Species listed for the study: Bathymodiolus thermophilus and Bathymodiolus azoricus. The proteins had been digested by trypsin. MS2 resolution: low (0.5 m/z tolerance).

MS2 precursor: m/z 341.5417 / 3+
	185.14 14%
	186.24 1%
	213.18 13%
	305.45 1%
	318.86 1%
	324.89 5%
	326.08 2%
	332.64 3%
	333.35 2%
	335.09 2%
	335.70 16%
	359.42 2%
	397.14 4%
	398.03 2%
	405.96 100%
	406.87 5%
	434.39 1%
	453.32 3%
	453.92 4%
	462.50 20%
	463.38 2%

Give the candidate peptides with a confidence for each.
VLSNHLLAR
Assignment confidence: 0.98
Close rivals: n/a

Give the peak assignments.
185.14 a2, 213.18 b2, 332.64 b6²⁺, 335.70 precursor-H2O³⁺, 359.42 y3, 405.96 y7²⁺, 453.32 y8-H2O²⁺, 462.50 y8²⁺

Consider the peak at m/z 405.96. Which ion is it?
The peak at m/z 405.96 belongs to y7²⁺, i.e. the last 7 residues (SNHLLAR), charge 2+.